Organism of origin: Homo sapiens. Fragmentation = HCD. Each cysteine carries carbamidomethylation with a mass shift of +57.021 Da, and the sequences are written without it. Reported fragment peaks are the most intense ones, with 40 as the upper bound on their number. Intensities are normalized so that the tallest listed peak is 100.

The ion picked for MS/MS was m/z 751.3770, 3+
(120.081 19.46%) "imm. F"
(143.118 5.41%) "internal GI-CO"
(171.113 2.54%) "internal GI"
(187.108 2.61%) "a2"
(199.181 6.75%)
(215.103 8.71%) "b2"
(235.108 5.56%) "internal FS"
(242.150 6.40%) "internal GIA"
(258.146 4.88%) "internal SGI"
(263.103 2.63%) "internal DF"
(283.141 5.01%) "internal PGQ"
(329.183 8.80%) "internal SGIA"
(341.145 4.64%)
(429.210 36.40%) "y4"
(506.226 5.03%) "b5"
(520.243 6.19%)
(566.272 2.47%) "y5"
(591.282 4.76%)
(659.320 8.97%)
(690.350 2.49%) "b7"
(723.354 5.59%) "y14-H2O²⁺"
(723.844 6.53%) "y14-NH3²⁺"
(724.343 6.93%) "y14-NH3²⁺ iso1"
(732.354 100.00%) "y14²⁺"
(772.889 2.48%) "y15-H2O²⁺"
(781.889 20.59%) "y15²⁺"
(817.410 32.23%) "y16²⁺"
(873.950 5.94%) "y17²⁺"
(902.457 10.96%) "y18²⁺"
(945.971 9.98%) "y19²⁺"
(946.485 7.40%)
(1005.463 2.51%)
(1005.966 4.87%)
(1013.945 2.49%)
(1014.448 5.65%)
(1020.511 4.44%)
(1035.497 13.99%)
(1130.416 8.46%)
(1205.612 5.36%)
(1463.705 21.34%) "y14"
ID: VDFSGIAVPGTSSSRPQHPGQQ
Probability: 0.90
PTMs: none
Chemical formula: C96H150N30O33
Calculated monoisotopic mass: 2251.0982 Da
Precursor error: +4.9 ppm
Matched intensity: 80%
Precursor neutral mass: 2251.109 Da
Order not shown by the fragments: V1-D2, P9-Q17, P19-Q22